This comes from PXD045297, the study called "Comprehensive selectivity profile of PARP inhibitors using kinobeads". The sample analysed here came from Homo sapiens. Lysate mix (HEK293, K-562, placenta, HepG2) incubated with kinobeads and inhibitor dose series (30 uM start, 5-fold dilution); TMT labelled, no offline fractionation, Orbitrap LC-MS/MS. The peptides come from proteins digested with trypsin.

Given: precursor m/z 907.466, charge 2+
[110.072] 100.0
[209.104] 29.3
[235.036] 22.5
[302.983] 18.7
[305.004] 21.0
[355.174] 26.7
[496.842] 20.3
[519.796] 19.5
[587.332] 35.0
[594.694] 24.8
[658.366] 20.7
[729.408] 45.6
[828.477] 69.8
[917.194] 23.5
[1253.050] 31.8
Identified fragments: 355.174 is y3 +HAQ, 587.332 is b5, 658.366 is b6 +A, 729.408 is b7 +A, 828.477 is b8 +V, 209.104 is internal HA, 110.072 is imm. H
Peptide candidates: {"(tmt)-SGAAAAAVTTETAQHAQ": 0.90}
Elemental formula: C72[13C]4H125N22[15N]O28; Theoretical neutral mass: 1812.9169 Da; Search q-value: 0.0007; Taxon: Homo sapiens; Residues whose order the peaks leave open: S1-A5, T9-Q14, H15-Q17